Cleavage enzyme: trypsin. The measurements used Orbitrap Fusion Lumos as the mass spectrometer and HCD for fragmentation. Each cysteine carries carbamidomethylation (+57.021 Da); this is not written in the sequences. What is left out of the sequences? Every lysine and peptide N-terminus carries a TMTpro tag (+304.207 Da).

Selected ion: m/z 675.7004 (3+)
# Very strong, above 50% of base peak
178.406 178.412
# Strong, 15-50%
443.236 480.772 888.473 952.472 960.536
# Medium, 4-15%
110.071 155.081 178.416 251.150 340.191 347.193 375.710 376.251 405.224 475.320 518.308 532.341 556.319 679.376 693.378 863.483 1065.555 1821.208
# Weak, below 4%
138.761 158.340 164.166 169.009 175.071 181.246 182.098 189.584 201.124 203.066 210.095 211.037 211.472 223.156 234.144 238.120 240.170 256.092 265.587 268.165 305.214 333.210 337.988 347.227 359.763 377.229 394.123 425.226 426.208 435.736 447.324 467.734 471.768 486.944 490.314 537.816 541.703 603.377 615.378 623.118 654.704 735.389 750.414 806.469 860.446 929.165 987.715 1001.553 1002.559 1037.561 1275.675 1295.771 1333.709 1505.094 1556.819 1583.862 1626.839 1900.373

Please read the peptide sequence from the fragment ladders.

A neutral mass of 2024.079 Da follows from the precursor at m/z 675.7004 with charge 3+.

y series, read from the C-terminus, beginning at water plus a proton (19.018):
y ion 443.236: +424.218 = residues not identified by this step
y ion 556.319: +113.083 = L/I
y ion 693.378: +137.059 = H
y ion 806.469: +113.091 = L/I
y ion 863.483: +57.014 = G
y ion 960.536: +97.053 = P
y ion 1275.675: +315.139 = a gap that fits E + W (order open)
What remains between the final y ion and the whole peptide (MH+)? 749.41 = residues not identified by this step

The b ladder begins at 1.007 (a proton) and is read from the N-terminus:
b1 376.251: +375.244 = A with the terminal +304.21
b2 475.320: +99.069 = V
b3 532.341: +57.021 = G
b4 679.376: +147.035 = M(+15.99)
b5 750.414: +71.038 = A
b7 952.472: +202.058 = a gap that fits A + M, or D + S (order open)
b8 1065.555: +113.083 = L/I

Putting the steps together: AVGM(+15.99)A<202.058>LPGLHL<424.218>. This is not a full sequence. L is written for L/I.

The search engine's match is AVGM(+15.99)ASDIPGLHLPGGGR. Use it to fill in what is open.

Gap 202.058 -> SD (202.059)
Gap 424.218 -> PGGGR (424.218)
Peptide mass: 2024.080 Da (calculated).

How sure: almost certain
What each peak is:
m/z 110.07: immonium H
m/z 155.08: int(PG)
m/z 175.07: int(SD-CO)
m/z 203.07: int(SD)
m/z 223.16: int(LH-CO)
m/z 251.15: int(LH)
m/z 268.17: int(IPG)
m/z 305.21: whole tag
m/z 347.19: y7 2+
m/z 376.25: b1
m/z 405.22: int(PGLH)
m/z 426.21: y5-NH3
m/z 443.24: y5
m/z 447.32: a2
m/z 475.32: b2
m/z 480.77: y10 2+
m/z 518.31: int(PGLHL)
m/z 532.34: b3
m/z 556.32: y6
m/z 615.38: b4-CH4SO
m/z 679.38: b4
m/z 693.38: y7
m/z 735.39: b12 2+
m/z 750.41: b5
m/z 806.47: y8
m/z 863.48: y9
m/z 888.47: b16-H2O 2+
m/z 952.47: b7
m/z 960.54: y10
m/z 1001.55: b8-CH4SO
m/z 1002.56: b8-CH4SO 13C
m/z 1037.56: a8
m/z 1065.56: b8
m/z 1275.68: y13